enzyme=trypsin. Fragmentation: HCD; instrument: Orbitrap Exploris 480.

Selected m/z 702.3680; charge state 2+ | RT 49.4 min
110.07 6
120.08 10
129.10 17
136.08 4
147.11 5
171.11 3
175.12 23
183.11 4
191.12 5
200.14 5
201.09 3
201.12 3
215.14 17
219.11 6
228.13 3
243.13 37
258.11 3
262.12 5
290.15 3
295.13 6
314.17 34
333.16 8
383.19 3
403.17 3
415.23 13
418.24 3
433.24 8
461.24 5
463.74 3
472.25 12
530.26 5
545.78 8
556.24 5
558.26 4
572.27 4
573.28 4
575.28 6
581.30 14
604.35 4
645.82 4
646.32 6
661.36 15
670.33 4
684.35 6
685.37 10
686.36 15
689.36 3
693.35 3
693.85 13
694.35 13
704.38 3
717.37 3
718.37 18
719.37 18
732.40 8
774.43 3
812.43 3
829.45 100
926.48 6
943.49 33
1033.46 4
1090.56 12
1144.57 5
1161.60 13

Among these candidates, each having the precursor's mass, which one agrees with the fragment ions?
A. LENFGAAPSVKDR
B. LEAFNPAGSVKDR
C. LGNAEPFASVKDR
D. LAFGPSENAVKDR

B, namely LEAFNPAGSVKDR.

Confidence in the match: very high, 99%
Fragment matches:
175.12,y1
290.15,y2
418.24,y3
604.35,y5
661.36,y6
732.40,y7
829.45,y8
415.23,y8 2+
943.49,y9
472.25,y9 2+
1090.56,y10
545.78,y10 2+
1161.60,y11
581.30,y11 2+
645.82,y12 2+
243.13,b2
314.17,b3
461.24,b4
575.28,b5
812.43,y8-NH3
926.48,y9-NH3
463.74,y9-NH3 2+
1144.57,y11-NH3
558.26,b5-NH3
215.14,a2
433.24,a4
693.35,parent-H2O 2+
693.85,parent-NH3 2+
191.12,int. AF-CO
201.09,int. EA
219.11,int. AF
262.12,int. FN
333.16,int. AFN
120.08,immonium F
646.32,y12 2+ isotope
694.35,parent-NH3 2+ isotope